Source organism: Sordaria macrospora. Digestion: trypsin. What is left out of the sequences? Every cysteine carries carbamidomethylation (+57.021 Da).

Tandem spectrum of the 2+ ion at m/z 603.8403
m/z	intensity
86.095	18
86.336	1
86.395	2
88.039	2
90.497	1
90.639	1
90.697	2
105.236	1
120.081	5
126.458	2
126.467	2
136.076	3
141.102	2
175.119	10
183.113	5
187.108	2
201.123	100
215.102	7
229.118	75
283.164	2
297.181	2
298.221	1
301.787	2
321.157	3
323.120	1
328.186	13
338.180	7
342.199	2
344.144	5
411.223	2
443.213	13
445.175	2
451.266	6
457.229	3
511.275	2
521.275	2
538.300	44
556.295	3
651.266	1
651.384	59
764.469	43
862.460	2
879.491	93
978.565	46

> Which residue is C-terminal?
It is arginine (R).

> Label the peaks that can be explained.
a2 201.123
y7 879.491
b2 229.118
y5 651.384
y8 978.565
y4 538.300
y6 764.469
L/I immonium 86.095
b3 328.186
b4 443.213
y1 175.119
VD internal 215.102
y2 338.180
y3 451.266
Y immonium 136.076
y2-NH3 321.157
b5 556.295
y4-NH3 521.275
y7-NH3 862.460
VD-CO internal 187.108
a1 88.039

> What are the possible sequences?
  DLVDLLSLYR (0.99)

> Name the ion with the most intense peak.
mz=201.123; ion=a2; description=the first 2 residues (DL), charge 1+, minus CO

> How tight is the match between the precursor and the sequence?
Theory gives m/z 603.8401; the error is then +0.4 ppm.

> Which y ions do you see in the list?
y1, y2, y3, y4, y5, y6, y7 and y8.